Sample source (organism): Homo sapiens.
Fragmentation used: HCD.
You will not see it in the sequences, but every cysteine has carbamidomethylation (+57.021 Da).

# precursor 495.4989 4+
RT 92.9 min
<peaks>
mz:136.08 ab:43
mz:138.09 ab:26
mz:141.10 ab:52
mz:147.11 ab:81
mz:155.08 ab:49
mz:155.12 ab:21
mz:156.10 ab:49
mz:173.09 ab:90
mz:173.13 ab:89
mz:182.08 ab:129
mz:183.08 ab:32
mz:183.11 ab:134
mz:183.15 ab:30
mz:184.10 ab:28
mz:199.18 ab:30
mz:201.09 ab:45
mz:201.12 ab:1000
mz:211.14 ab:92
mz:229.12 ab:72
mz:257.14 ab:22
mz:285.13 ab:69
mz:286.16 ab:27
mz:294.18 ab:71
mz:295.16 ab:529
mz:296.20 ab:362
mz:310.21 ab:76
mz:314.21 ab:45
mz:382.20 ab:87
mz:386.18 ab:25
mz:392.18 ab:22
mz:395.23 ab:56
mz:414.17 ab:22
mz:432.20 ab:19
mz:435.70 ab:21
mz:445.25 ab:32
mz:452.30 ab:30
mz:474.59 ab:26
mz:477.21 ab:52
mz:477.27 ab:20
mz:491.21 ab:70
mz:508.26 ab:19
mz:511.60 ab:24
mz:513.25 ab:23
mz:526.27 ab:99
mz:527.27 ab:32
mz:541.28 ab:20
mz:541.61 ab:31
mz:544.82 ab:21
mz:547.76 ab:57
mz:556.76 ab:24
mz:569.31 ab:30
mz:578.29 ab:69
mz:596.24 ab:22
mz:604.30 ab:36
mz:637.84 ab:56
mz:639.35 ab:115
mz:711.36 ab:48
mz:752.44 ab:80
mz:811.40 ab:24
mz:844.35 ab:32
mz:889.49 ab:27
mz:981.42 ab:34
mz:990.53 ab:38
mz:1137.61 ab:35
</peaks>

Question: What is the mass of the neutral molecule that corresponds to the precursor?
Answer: 1977.966 Da, from (m/z − 1.00728) × 4.

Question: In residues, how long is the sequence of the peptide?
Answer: The peptide is 16 residues long.

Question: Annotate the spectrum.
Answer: 147.11 y1 +K | 294.18 y2 +F | 395.23 y3 +T | 526.27 y4 +M | 639.35 y5 +I | 752.44 y6 +L | 889.49 y7 +H | 445.25 y7++ | 990.53 y8 +T | 1137.61 y9 +F | 569.31 y9++ | 637.84 y10++ +H | 474.59 y11+++ +F | 541.28 y13+++ +AE | 229.12 b2 +DL | 508.26 y4-H2O | 201.12 a2 | 386.18 internal HFT | 414.17 internal EFH | 432.20 internal FHF | 541.61 y13+++ 13C

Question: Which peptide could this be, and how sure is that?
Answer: DLEAEFHFTHLIMTFK
Reliability: confident

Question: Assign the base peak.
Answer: Peak at m/z 201.12, assigned a2: the first 2 residues (DL), charge 1+, minus CO.

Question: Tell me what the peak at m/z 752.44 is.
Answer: The identity of the m/z 752.44 peak is y6: the last 6 residues (LIMTFK), charge 1+.

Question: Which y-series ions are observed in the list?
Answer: y1, y2, y3, y4, y5, y6, y7, y8, y9, y10, y11 and y13.

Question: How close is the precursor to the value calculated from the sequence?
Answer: The expected m/z is 495.4987, making the error +0.3 ppm.